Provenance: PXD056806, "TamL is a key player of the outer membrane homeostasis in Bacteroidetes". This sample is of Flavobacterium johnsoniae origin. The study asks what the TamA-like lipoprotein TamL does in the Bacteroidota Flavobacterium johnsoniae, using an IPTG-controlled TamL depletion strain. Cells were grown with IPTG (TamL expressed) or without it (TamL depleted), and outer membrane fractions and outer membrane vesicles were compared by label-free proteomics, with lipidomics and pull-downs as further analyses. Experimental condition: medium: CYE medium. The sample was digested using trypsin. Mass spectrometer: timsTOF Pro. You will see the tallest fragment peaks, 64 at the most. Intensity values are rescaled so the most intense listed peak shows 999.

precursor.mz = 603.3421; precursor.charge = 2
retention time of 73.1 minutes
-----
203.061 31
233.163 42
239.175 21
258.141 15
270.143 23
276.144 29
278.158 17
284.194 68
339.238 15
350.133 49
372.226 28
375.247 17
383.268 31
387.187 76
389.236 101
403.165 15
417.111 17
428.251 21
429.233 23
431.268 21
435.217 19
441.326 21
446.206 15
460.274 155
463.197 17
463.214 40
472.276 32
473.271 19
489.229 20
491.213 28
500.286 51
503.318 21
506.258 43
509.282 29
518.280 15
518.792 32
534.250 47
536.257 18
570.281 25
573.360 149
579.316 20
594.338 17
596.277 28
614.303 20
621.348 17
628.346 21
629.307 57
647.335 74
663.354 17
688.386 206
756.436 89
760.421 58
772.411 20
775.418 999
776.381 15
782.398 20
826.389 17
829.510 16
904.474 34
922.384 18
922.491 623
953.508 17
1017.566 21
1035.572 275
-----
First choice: GILFSDIAIEK
Match confidence: 0.99
Mods: none
Chemical formula: C56H92N12O17
Precursor error: -0.6 ppm
Bonds covered: 7 of 10
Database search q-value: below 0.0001
Neutral mass: 1204.670 Da
Explained peaks: 258.14 (y2-H2O+) | 284.19 (b3+) | 350.13 (internal-FSD) | 387.19 (internal-SDIA) | 389.24 (y3+) | 431.27 (b4+) | 460.27 (y4+) | 500.29 (b5-H2O+) | 509.28 (y9-H2O++) | 518.28 (y9++) | 573.36 (y5+) | 594.34 (p-H2O++) | 688.39 (y6+) | 775.42 (y7+) | 904.47 (y8-H2O+) | 922.49 (y8+) | 1017.57 (y9-H2O+) | 1035.57 (y9+)